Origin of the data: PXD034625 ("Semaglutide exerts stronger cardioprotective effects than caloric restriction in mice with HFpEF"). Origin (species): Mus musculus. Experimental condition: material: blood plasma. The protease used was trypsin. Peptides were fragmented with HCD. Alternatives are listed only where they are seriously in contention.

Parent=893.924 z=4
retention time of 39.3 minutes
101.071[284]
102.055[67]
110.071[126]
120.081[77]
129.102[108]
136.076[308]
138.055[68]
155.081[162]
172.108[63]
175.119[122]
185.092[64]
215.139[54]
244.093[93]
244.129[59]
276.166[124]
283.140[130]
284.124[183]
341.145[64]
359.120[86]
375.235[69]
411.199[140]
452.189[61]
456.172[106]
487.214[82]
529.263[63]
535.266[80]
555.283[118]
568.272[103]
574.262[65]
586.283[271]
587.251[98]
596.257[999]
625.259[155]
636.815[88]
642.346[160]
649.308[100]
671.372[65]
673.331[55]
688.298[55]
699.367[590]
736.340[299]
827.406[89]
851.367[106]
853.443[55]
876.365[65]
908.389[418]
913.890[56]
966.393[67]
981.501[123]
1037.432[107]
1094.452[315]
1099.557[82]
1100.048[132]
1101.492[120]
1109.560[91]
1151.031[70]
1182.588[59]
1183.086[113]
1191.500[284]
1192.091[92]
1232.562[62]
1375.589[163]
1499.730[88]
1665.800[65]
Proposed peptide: [Carbamidomethyl]-ADDKVLPGQQYVYVLHANEPSPGEGDSNC[Carbamidomethyl]VTR
Certainty: likely, 75%
Alternative assignments: something unlisted - long shot, 25%
Observed mass: 3571.667 Da
Ion assignments: 101.071 = a1; 102.055 = immonium E; 110.071 = immonium H; 136.076 = immonium Y; 155.081 = PG internal; 175.119 = y1; 185.092 = PS internal; 244.093 = b2; 244.129 = DK internal; 276.166 = y2; 283.140 = PGQ internal; 284.124 = PGE internal; 341.145 = NEP internal; 359.120 = b3; 375.235 = y3; 411.199 = PGQQ internal; 452.189 = HANE internal; 456.172 = PGEGD internal; 487.214 = b4; 535.266 = y4; 555.283 = b10^2+; 568.272 = b5-18; 574.262 = PGQQY internal; 586.283 = b5; 587.251 = y11-18^2+; 596.257 = y11^2+; 636.815 = b11^2+; 649.308 = y5; 671.372 = a6; 673.331 = PGQQYV internal; 688.298 = y13^2+; 699.367 = b6; 736.340 = y6; 851.367 = y7; 853.443 = b8; 908.389 = y8; 913.890 = y17^2+; 981.501 = b9; 1037.432 = y9; 1094.452 = y10; 1099.557 = b19^2+; 1101.492 = y20^2+; 1109.560 = b10; 1151.031 = y21^2+; 1182.588 = b21-18^2+; 1183.086 = b21-17^2+; 1191.500 = y11; 1232.562 = y22^2+; 1375.589 = y13